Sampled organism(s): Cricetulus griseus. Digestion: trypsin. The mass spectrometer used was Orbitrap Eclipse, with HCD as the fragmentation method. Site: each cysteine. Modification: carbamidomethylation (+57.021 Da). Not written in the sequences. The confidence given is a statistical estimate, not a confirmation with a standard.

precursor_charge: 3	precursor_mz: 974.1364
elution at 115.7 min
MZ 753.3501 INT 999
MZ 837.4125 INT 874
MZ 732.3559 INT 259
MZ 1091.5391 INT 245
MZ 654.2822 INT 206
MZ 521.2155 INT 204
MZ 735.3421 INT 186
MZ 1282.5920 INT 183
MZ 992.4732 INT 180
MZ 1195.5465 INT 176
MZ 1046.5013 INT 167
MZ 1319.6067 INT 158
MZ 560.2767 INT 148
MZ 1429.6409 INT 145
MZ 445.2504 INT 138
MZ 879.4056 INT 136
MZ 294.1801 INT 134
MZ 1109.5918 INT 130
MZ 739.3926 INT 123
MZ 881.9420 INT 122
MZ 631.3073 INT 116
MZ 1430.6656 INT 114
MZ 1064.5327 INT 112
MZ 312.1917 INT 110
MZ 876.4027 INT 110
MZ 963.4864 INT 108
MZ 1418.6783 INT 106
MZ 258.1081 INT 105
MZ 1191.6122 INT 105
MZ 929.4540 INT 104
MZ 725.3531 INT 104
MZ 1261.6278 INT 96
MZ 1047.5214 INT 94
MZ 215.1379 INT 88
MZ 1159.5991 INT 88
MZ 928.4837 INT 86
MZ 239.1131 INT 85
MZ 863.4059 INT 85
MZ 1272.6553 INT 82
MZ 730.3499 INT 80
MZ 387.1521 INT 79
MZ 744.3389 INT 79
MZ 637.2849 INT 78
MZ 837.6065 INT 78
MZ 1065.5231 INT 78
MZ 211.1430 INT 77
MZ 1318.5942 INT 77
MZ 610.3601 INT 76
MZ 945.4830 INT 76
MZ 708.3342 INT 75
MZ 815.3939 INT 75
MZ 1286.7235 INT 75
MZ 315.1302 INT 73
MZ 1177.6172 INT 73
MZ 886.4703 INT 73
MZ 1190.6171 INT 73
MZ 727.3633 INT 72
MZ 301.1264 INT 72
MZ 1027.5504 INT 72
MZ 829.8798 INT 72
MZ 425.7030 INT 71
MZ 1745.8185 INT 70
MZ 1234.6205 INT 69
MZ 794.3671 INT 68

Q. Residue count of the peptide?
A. Length: 26 residues.

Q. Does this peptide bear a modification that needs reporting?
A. None.

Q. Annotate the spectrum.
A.
y4: 521.2155
y7: 876.4027
y10: 1195.5465
y11: 1282.5920
y12: 1429.6409
b2: 239.1131
b6: 654.2822
b7: 753.3501
b8^2: 425.7030
b9: 963.4864
b10: 1064.5327
b11: 1177.6172
b7-18: 735.3421
b9-18: 945.4830
b11-18: 1159.5991
a7: 725.3531
internal PLT-18: 294.1801
internal PLT: 312.1917
internal QDA: 315.1302

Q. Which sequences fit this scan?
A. THTQDAVPLTLGQEFSGYVQQVHYAM
Estimated probability: 99%

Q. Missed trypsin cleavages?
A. It has none.

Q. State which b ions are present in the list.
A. b2, b6, b7, b8, b9, b10 and b11.

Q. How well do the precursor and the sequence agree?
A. The expected m/z is 974.1360, making the error +0.4 ppm.

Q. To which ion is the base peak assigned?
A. m/z 753.3501 represents b7, namely the first 7 residues (THTQDAV), charge 1+.